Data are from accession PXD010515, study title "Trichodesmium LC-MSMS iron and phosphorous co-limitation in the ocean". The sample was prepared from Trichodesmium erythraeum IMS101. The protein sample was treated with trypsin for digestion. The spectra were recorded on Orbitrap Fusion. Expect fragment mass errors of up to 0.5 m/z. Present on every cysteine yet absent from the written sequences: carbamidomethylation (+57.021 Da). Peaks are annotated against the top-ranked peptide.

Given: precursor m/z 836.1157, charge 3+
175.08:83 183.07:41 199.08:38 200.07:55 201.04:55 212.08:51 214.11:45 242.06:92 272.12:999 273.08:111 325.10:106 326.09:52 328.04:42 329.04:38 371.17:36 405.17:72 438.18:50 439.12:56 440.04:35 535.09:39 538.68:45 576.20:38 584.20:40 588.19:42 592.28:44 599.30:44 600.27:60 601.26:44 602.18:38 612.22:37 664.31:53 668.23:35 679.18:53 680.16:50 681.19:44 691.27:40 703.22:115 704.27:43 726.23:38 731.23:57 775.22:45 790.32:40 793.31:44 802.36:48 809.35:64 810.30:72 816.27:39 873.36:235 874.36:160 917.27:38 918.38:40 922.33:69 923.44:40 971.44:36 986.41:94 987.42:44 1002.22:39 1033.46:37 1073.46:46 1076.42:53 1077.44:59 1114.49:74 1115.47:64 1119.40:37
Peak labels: 175.08 [y1], 214.11 [a2], 242.06 [b2], 272.12 [y2], 371.17 [b3], 679.18 [b6-NH3], 703.22 [y6], 704.27 [y6 isotope], 809.35 [b7], 816.27 [y7], 873.36 [y8], 874.36 [y8 isotope], 922.33 [b8], 923.44 [b8 isotope], 986.41 [y9], 987.42 [y9 isotope], 1077.44 [b10-NH3], 1114.49 [y10], 1115.47 [y10 isotope]
Top hit: LQENPNLLATVAQQLGIQTSDPR
How sure: 98%
Mods: none
Chemical formula: C107H180N32O37
Intensity explained: 53%
Bonds covered: 11 of 22
Protein: Tetratricopeptide TPR_2 (Tery_2742, Q110Z8)
Residues: 176-198
Organism: Trichodesmium erythraeum